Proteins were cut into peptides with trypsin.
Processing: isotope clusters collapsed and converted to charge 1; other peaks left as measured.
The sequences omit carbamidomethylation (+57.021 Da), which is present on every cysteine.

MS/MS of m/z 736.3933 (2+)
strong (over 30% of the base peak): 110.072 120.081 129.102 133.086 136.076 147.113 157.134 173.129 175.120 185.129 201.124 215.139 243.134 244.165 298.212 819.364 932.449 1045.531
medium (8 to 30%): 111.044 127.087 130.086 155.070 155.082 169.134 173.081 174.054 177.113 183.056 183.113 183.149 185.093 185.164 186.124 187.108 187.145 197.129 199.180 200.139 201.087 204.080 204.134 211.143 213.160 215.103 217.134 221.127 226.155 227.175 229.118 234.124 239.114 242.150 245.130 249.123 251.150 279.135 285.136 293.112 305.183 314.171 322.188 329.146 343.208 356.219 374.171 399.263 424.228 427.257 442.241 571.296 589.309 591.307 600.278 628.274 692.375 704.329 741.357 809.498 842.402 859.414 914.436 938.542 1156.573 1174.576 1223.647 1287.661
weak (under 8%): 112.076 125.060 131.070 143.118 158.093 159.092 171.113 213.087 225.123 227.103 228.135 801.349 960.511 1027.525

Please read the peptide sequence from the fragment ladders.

The precursor at m/z 736.3933 with charge 2+ has a neutral mass of 1470.772 Da.

From a start of water plus a proton (19.018), the y ions read from the C-terminal end:
y1 147.113: +128.095 = K
y2 204.134: +57.021 = G
y3 305.183: +101.049 = T
y4 442.241: +137.058 = H
y5 589.309: +147.068 = F
y7 819.364: +230.055 = tentatively D + D
y8 932.449: +113.085 = L/I
y9 1045.531: +113.082 = L/I
y10 1174.576: +129.045 = E
y11 1287.661: +113.085 = L/I
From the final y ion to the whole peptide (MH+): 184.12 = a gap that may be A + L/I (this step gives no order)

The b-ion series, read from the N-terminus, with a start of 1.007 (one proton):
b2 185.129: +184.122 = a gap that may be A + L/I (this step gives no order)
b3 298.212: +113.083 = L/I
b4 427.257: +129.045 = E

So far the sequence reads [184.122 Da]LELL[230.055 Da]FHTGK, with masses in place of the unread parts. Any L could be I.

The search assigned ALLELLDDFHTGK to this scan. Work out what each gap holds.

Gap 184.122 -> AL (184.121)
Gap 230.055 -> DD (230.054)
Calculated mass 1470.772 Da; observed 1470.772 Da.

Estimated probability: 99%
Matched peaks:
- H immonium, 110.072
- F immonium, 120.081
- y1-H2O+, 129.102
- y1-NH3+, 130.086
- y1+, 147.113
- a2+, 157.134
- b2+, 185.129
- y2-H2O+, 186.124
- y2-NH3+, 187.108
- y2+, 204.134
- b3+, 298.212
- y3+, 305.183
- int. LLE, 356.219
- a4+, 399.263
- y4-H2O+, 424.228
- b4+, 427.257
- y4+, 442.241
- y5-H2O+, 571.296
- y5+, 589.309
- y7-H2O+, 801.349
- y7+, 819.364
- y8-H2O+, 914.436
- y8+, 932.449
- y9-H2O+, 1027.525
- y9+, 1045.531
- y10-H2O+, 1156.573
- y10+, 1174.576
- y11+, 1287.661